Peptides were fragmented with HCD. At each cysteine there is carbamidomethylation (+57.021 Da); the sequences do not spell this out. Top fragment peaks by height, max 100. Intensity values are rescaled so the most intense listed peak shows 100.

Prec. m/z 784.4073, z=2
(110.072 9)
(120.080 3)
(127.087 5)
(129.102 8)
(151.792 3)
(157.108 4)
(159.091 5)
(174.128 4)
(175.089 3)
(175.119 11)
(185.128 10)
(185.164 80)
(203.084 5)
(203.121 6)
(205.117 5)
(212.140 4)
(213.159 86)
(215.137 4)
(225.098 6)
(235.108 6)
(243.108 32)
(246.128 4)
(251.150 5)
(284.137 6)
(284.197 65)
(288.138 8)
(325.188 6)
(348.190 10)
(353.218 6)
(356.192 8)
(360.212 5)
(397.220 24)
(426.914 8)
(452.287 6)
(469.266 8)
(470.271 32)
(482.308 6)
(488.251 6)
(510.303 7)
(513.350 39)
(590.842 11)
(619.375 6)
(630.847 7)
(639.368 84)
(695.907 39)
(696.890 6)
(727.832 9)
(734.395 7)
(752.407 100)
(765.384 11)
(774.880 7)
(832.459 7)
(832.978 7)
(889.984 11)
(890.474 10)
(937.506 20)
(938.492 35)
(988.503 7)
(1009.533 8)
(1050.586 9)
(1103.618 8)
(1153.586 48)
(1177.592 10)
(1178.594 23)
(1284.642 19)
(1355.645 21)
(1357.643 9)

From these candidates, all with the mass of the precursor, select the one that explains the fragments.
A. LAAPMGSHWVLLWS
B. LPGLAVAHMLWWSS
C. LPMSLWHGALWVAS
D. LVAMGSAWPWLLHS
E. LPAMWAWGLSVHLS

Pick D, LVAMGSAWPWLLHS. How many b and y ions match? 3 for A, 2 for B, 0 for C, 10 for D and 1 for E.

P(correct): 0.99
Annotated peaks:
243.108 → y2
356.192 → y3
752.407 → y6
938.492 → y7
1009.533 → y8
1153.586 → y10
1284.642 → y11
1355.645 → y12
213.159 → b2
284.197 → b3
225.098 → y2-H2O
734.395 → y6-H2O
397.220 → b4-H2O
185.164 → a2
175.089 → int(AM-CO)
203.084 → int(AM)
251.150 → int(LH)
284.137 → int(WP)
510.303 → int(PWLL)
110.072 → H immonium
159.091 → W immonium